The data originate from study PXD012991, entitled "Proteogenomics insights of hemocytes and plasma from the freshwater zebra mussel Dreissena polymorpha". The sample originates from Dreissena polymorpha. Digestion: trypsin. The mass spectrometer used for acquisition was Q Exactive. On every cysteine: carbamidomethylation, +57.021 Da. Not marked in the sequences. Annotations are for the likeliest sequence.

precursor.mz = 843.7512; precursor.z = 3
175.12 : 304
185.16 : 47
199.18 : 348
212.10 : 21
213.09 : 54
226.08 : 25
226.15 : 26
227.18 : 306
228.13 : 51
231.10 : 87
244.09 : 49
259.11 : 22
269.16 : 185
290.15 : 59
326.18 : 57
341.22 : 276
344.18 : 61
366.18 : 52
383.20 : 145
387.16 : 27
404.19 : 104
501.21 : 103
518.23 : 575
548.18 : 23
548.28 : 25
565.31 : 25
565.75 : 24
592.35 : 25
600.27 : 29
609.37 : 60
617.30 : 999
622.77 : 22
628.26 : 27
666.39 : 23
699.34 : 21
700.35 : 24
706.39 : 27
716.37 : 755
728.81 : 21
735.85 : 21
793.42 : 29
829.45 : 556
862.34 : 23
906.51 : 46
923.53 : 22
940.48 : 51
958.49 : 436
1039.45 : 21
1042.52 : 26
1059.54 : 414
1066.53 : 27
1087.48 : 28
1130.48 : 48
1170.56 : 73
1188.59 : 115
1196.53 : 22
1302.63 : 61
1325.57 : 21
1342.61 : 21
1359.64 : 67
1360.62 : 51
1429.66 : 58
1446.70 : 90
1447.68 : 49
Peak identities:
175.12	y1 +R
290.15	y2 +D
404.19	y3 +N
518.23	y4 +N
617.30	y5 +V
716.37	y6 +V
829.45	y7 +L
958.49	y8 +E
1059.54	y9 +T
1188.59	y10 +E
1302.63	y11 +N
1359.64	y12 +G
227.18	b2 +II
341.22	b3 +N
609.37	b5 +PK[Carbamyl]
666.39	b6 +G
923.53	b9 +GSL
735.85	b14++
387.16	y3-NH3
501.21	y4-NH3
600.27	y5-NH3
699.34	y6-NH3
940.48	y8-H2O
1042.52	y9-NH3
1429.66	y13-NH3
592.35	b5-NH3
706.39	b7-NH3
793.42	b8-NH3
1066.53	b10-NH3
199.18	a2
212.10	internal-NP
213.09	internal-ET-H2O
226.08	internal-NE-H2O
228.13	internal-IN
231.10	internal-ET
244.09	internal-NE
259.11	internal-SGN
269.16	internal-PK[Carbamyl]
326.18	internal-PK[Carbamyl]G
344.18	internal-TEL
383.20	internal-NPK[Carbamyl]
Ranked matches:
1) IINPK[Carbamyl]GGSLCSGNETELVVNNDR (90%)
Modified residues: carbamylation on K5 | Share of listed intensity explained: 89% | Protein's organism: Dreissena polymorpha | Observed mass: 2528.232 Da | Stretches of unproven order: P4-K5, G7-L9, C10-S11